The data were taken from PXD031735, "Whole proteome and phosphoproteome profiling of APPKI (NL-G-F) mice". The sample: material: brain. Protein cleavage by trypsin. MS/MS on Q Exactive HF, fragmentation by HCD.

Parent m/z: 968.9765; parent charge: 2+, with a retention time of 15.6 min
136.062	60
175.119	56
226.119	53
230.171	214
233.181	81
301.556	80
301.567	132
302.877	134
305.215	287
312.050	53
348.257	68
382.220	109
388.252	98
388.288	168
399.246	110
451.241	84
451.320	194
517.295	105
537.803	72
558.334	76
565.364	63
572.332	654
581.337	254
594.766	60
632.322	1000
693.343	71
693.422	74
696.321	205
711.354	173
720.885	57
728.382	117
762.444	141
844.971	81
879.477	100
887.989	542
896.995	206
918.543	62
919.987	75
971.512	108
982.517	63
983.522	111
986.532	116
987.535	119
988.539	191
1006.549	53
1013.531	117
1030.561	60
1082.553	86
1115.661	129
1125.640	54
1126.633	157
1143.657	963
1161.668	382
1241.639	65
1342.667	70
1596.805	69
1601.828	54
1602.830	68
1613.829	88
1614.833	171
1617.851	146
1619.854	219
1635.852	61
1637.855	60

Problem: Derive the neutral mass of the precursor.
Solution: M = (m/z − 1.00728) × 2 = 1935.938 Da.

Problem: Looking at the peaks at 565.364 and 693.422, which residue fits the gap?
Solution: Taking the difference yields 128.058, in agreement with glutamine (Q), residue mass 128.059.

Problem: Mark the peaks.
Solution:
632.32 b3-CH4SO+
1143.66 y7-H3PO4+
572.33 y7-H3PO4++
305.22 tag ion
696.32 b3+
451.32 y1+
762.44 y4-H3PO4+
1013.53 b6-CH4SO+
382.22 int PQR
517.30 b2-CH4SO+
919.99 prec-H3PO4++
693.42 y3+
1241.64 y7+
565.36 y2+
918.54 y5-H3PO4+

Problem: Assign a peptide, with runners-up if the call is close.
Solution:
* (+304.21)-M(+15.99)EDPQRS(+79.97)QNK(+304.21), 99%

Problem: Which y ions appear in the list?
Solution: y1, y2, y3 and y7.

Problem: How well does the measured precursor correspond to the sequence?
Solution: From the calculated m/z, 968.9758, an error of +0.7 ppm follows.